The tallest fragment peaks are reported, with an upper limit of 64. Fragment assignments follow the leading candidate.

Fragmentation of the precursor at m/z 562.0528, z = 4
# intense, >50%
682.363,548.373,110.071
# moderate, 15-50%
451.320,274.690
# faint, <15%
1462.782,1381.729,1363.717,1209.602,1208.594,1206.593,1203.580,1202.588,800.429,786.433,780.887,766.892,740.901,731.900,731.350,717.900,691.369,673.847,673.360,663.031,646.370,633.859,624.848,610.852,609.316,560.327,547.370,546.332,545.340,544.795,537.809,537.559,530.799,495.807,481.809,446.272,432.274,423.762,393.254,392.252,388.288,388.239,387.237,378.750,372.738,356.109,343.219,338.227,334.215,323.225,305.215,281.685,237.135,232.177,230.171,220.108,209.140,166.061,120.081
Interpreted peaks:
mz,ion
110.071,Imm-H
120.081,Imm-F
209.140,int VH-28
237.135,int VH
274.690,y2^2+
281.685,b2^2+
305.215,intact tag
338.227,b3^2+
343.219,y3^2+
372.738,b4-98^2+
446.272,b5-98^2+
451.320,y1
495.807,b6-98^2+
537.559,parent-98^4+
537.809,parent-98^4+ 13C
544.795,b6^2+
545.340,b2-17
548.373,y2
560.327,b7-98^2+
609.316,b7^2+
624.848,b8-98^2+
682.363,b9-98^2+
731.350,b9^2+
731.900,b10-98^2+
780.887,b10^2+
800.429,b11-98^2+
1363.717,b9-98
1462.782,b10-98
Peptide call: [TMTpro]-TRIS[Phospho]FVEEDVHPK[TMTpro]
Estimated probability: 99%
Elemental formula: C85[13C]14H160N21[15N]4O31P
Mass error: +0.9 ppm
Backbone bonds with an ion: 8 of 12
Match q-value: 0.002
Protein match: Protein ELYS (AHCTF1, Q8WYP5)
Residues: 1229-1241
Organism: Homo sapiens
Order not shown by the fragments: T1-R2, S4-V6, E8-D9

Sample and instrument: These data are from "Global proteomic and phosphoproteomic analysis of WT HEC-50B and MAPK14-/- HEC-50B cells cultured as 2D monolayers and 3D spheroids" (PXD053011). This sample is of Homo sapiens origin. The sample: strain: HEC-50B; material: cells; time: 12 days culture; extract: phosphopeptides (Fe-NTA enrichment); mixed conditions: wild type and MAPK14 knockout, 2D monolayer and 3D spheroid; fraction: 3. For digestion, trypsin was used. Acquisition: HCD on Orbitrap Exploris 480.